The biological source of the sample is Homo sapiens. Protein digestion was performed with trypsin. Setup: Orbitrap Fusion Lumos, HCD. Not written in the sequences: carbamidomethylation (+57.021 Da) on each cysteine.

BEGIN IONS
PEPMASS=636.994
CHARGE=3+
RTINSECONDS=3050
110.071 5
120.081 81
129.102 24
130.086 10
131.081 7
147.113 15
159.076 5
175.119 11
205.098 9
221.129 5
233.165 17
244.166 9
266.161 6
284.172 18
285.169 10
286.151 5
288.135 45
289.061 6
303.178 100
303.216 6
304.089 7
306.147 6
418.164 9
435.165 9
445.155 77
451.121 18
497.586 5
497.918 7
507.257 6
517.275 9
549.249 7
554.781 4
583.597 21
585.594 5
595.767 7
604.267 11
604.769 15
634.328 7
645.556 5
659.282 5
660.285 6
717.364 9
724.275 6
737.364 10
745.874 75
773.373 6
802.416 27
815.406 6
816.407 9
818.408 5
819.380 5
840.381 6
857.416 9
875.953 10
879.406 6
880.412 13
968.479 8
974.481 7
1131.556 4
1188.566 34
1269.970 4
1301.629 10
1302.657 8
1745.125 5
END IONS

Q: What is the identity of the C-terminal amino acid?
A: Residue: arginine (R).

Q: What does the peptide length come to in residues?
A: Peptide length = 16 residues.

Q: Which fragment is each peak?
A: 175.119 is y1 +R; 303.178 is y2 +Q; 517.275 is y4 +VD; 857.416 is y7 +PQD; 507.257 is y8++ +R; 717.364 is y11++ +YKE; 745.874 is y12++ +G; 802.416 is y13++ +I; 875.953 is y14++ +F; 159.076 is b2 +GT; 306.147 is b3 +F; 285.169 is y2-H2O; 286.151 is y2-NH3; 840.381 is y7-NH3; 288.135 is b3-H2O; 131.081 is a2; 120.081 is imm F

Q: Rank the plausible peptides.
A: GTFIGYKERPQDVDQR - 99%

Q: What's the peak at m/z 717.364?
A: Peak at m/z 717.364, assigned y11++: the last 11 residues (YKERPQDVDQR), charge 2+.

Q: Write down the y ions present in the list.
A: y1, y2, y4, y7, y8, y11, y12, y13 and y14.

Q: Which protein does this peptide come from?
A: RAC-alpha serine/threonine-protein kinase (AKT1, P31749), residues 33 to 48.

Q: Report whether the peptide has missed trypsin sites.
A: Cleavage was missed after K7, for a total of 1.